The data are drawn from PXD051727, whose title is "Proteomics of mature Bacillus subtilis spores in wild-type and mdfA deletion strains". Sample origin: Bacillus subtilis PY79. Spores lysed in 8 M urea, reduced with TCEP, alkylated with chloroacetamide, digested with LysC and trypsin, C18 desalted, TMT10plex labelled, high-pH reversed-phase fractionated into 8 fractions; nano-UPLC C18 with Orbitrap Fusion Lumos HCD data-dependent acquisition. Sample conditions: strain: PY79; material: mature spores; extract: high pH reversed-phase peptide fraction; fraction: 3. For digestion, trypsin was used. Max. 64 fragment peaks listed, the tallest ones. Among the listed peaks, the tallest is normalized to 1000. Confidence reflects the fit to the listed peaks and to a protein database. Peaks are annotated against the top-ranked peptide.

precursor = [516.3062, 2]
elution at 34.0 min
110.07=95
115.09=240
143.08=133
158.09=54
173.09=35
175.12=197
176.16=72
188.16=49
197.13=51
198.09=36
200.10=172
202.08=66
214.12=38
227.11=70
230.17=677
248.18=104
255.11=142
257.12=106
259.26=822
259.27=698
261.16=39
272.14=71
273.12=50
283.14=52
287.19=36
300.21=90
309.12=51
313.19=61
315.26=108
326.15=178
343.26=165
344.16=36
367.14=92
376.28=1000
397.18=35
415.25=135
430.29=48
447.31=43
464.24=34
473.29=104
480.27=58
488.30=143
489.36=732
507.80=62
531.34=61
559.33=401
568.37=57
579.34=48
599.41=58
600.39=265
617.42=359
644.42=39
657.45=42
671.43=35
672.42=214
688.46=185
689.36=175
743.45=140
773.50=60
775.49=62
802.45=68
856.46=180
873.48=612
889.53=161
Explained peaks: 175.12 (y1 +R), 473.29 (y4 +IAN), 689.36 (y6 +SE), 343.26 (b1 +[TMT6plex]-I), 430.29 (b2 +S), 559.33 (b3 +E), 672.42 (b4 +I), 743.45 (b5 +A), 158.09 (y1-NH3), 272.14 (y2-NH3), 315.26 (a1), 531.34 (a3), 644.42 (a4), 507.80 (parent-NH3^2+), 230.17 (tag ion)
Candidate peptides:
1. [TMT6plex]-ISEIANR (secure, 99%)
Modifications: a TMT 6/10/11-plex tag on the N-terminus
Chemical formula: C41[13C]4H79N12[15N]O14
Precursor error: +0.4 ppm
Share of listed intensity explained: 24%
Backbone bonds with an ion: 6 of 6
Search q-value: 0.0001
Taxon: Bacillus subtilis